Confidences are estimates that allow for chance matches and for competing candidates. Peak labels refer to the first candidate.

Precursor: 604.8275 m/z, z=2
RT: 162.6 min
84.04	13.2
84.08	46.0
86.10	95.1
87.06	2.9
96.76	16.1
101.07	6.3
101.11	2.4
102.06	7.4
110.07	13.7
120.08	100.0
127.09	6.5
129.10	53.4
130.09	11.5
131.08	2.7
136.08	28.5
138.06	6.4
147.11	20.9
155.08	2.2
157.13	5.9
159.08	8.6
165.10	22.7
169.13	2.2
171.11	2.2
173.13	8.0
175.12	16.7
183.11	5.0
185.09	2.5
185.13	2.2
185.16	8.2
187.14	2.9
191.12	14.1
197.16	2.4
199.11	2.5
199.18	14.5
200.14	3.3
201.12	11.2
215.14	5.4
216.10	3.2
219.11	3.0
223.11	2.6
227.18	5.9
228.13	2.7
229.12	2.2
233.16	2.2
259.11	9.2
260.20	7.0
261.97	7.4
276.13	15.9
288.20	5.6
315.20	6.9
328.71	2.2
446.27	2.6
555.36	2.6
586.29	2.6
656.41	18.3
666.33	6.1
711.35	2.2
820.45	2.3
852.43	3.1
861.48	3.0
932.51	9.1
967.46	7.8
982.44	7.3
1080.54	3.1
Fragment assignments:
84.08 immonium K-NH3
86.10 immonium L/I
101.11 a1+
120.08 immonium F
175.12 y1+
666.33 y5+
852.43 y7+
967.46 y8+
1080.54 y9+
Ranking:
  KLDSVFGTWR (strong)
Theoretical neutral mass: 1207.6350 Da | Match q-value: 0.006 | Source protein: Large ribosomal subunit protein uL4 C-terminal domain-containing protein (TRIADDRAFT_63312, B3RZ62) | Neutral mass: 1207.640 Da | Order not shown by the fragments: S4-V5, F6-W9

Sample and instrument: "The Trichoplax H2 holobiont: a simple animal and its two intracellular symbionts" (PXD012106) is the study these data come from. The sample is from Trichoplax sp. H2. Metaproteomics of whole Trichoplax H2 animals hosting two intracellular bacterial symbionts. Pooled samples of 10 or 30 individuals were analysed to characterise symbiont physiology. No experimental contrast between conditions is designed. Experimental condition: material: whole animals. Protease used: trypsin. Mass spectrometer: Q Exactive. Fragmentation method: HCD.